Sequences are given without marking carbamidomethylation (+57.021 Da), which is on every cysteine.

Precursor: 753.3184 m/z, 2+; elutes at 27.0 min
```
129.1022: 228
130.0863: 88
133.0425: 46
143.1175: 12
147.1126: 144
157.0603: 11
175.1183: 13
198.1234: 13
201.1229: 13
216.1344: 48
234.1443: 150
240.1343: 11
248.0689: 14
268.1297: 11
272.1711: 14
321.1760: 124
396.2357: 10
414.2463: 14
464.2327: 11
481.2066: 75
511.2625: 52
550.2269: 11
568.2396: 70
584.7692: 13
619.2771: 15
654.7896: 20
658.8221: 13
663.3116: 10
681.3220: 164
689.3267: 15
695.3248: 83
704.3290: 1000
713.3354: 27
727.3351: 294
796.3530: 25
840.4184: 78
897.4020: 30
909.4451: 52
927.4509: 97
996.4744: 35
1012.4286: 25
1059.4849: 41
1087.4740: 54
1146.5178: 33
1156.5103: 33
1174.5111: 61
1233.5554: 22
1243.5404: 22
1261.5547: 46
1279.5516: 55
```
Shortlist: {"VAS(ph)RDTDLSCSSK": "99%"}
Calculated monoisotopic mass: 1504.6229 Da
Mass error: -0.4 ppm
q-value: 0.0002
Species: Mus musculus
Explained peaks: y1-H2O 129.1022; y1-NH3 130.0863; imm(C(cam)) 133.0425; a2 143.1175; y1 147.1126; int. LS 201.1229; y2-H2O 216.1344; y2 234.1443; b3-H3PO4 240.1343; int. SC 248.0689; y3 321.1760; b4-H3PO4 396.2357; b9-H3PO4 2+ 464.2327; y4 481.2066; b5-H3PO4 511.2625; y5-H2O 550.2269; y5 568.2396; y10 2+ 584.7692; y11-H3PO4 2+ 619.2771; y12-H3PO4 2+ 654.7896; y6-H2O 663.3116; y6 681.3220; precursor-H3PO4 2+ 704.3290; b7-H3PO4 727.3351; y7 796.3530; b8-H3PO4 840.4184; y8 897.4020; b9-H3PO4 927.4509; y9 1012.4286; b10-H3PO4 1087.4740; b11-H3PO4 1174.5111; b12-H3PO4 1261.5547

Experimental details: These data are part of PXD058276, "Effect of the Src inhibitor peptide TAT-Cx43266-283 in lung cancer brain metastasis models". Organism of origin: Mus musculus. The study tests whether the Src inhibitor peptide TAT-Cx43266-283 acts against lung cancer brain metastasis, using cancer stem cells from the murine LLC lung cancer line in vitro and as intracranial implants in immunocompetent mice. Phosphoproteomics of cells or brain tumour tissue was used to find signalling pathways changed by the peptide. Conditions of this sample: extract: phosphopeptides (titanium dioxide enrichment). Protein cleavage by trypsin. The instrument was Q Exactive.